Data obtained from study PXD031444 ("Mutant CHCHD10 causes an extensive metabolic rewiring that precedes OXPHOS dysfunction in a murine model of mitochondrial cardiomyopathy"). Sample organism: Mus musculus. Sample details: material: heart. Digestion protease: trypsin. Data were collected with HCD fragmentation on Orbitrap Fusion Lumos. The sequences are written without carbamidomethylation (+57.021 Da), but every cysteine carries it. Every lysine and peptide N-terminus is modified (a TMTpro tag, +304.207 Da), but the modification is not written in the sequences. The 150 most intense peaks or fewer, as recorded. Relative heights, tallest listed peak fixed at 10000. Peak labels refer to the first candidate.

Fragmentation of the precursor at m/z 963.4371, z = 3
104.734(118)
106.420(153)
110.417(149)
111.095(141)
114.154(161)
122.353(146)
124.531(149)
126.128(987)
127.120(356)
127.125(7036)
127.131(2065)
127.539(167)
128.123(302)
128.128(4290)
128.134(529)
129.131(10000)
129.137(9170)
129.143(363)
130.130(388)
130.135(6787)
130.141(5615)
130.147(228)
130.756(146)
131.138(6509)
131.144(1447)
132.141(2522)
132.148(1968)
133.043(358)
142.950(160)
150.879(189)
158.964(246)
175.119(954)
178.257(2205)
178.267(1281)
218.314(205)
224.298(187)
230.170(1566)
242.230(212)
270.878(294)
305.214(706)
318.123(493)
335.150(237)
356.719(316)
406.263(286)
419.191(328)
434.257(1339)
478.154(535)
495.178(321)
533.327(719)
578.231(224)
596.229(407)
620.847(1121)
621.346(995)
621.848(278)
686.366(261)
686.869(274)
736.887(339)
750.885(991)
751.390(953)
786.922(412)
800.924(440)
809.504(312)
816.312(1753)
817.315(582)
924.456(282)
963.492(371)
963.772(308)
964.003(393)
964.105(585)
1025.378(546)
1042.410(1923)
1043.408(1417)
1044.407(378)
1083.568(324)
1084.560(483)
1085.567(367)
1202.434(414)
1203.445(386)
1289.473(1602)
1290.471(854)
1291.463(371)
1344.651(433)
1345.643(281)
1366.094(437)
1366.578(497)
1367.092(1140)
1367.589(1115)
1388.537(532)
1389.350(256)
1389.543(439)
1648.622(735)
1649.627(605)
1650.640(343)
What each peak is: 175.119 = y1, 335.150 = y2, 495.178 = y3, 596.229 = y4, 816.312 = y6, 1042.410 = y8, 1202.434 = y9, 1289.473 = y10, 1388.537 = y11, 1648.622 = y13, 434.257 = b1, 533.327 = b2, 620.847 = b5²⁺, 686.366 = b6²⁺, 750.885 = b7²⁺, 318.123 = y2-NH3, 478.154 = y3-NH3, 1025.378 = y8-NH3, 406.263 = a1, 133.043 = immonium C(cam), 305.214 = cleaved tag, 126.128 = reporter, 127.120 = reporter, 127.125 = reporter, 127.131 = reporter, 128.123 = reporter, 128.128 = reporter, 128.134 = reporter, 129.131 = reporter, 129.137 = reporter, 129.143 = reporter, 130.130 = reporter, 130.135 = reporter, 130.141 = reporter, 130.147 = reporter, 131.138 = reporter, 131.144 = reporter, 132.141 = reporter, 132.148 = reporter, 621.346 = b5²⁺+i, 621.848 = b5²⁺+2i, 686.869 = b6²⁺+i, 751.390 = b7²⁺+i, 817.315 = y6+i, 1043.408 = y8+i, 1044.407 = y8+2i, 1203.445 = y9+i, 1290.471 = y10+i, 1389.543 = y11+i, 1649.627 = y13+i, 1650.640 = y13+2i
Proposed peptide: EVKCDMEVSCPEGYTCCR
Confidence: high, 99%
Monoisotopic mass: 2887.2928 Da
Intensity explained: 82%
Cleavages seen: 13 of 17
From protein: Progranulin (Grn, P28798)
Species: Mus musculus
Neutral mass: 2887.289 Da